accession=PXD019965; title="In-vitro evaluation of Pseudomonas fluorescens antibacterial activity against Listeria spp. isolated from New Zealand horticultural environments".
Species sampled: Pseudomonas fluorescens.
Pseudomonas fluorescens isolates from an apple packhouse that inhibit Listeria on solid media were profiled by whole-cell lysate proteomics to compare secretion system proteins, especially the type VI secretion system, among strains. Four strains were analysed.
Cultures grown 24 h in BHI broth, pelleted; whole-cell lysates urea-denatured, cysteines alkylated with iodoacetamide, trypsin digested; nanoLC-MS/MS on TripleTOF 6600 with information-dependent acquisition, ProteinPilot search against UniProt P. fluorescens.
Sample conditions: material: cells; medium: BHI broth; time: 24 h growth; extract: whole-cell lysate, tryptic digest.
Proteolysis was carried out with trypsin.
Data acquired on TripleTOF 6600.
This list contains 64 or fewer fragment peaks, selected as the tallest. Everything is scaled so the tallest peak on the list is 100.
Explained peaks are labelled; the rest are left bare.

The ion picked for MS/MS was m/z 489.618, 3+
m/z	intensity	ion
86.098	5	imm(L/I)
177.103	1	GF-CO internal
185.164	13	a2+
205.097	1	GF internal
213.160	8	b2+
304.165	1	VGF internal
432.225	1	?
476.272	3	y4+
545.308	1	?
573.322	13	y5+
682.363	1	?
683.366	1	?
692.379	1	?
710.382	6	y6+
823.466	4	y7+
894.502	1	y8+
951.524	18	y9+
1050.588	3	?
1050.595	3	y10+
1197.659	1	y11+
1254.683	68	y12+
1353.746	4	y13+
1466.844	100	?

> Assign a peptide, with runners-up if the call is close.
  LVGFVGAIHPELSK, probability 99%

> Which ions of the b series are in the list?
b2.

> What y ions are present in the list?
y4, y5, y6, y7, y8, y9, y10, y11, y12 and y13.